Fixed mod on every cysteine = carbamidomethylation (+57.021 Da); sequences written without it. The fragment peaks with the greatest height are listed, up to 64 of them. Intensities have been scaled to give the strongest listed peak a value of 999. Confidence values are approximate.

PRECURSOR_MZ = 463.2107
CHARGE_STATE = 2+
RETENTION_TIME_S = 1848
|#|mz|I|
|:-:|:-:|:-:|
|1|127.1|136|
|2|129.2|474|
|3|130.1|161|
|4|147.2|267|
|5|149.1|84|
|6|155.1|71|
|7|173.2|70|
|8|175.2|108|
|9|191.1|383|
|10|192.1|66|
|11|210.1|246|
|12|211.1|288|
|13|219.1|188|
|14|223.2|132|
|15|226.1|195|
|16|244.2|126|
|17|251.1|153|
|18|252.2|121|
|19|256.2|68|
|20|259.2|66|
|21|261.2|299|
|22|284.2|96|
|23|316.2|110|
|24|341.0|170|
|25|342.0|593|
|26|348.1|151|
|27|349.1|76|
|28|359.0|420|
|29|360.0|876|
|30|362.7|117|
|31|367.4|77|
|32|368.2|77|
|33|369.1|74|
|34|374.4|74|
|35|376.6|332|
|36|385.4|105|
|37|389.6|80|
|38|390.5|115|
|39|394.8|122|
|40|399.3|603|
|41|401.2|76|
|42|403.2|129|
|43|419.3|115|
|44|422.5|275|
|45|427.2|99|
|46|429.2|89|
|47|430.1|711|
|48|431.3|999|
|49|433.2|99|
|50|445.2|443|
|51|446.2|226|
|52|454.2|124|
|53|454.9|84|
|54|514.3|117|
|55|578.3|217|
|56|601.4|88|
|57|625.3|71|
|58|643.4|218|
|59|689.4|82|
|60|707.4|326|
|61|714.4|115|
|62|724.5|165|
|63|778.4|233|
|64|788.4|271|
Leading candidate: M[Oxidation]AEM[Oxidation]GLNK
Reliability: very strong
Mods: oxidation on M1 and oxidation on M4; Mass error: +2.5 ppm; Explained intensity: 28%; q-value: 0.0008; Measured neutral mass: 924.407 Da
Labelled peaks:
m/z 147.2: y1+
m/z 261.2: y2+
m/z 374.4: y3+
m/z 431.3: y4+
m/z 578.3: y5+
m/z 707.4: y6+
m/z 778.4: y7+
m/z 219.1: b2+
m/z 348.1: b3+
m/z 129.2: y1-H2O+
m/z 191.1: a2+
m/z 454.2: precursor-H2O++

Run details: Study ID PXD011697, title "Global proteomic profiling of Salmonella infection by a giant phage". Organism: Salmonella phage SPN3US. Protein digestion was performed with trypsin. Measured on Orbitrap Fusion Lumos. The fragment scans are low resolution (about ±0.5 m/z).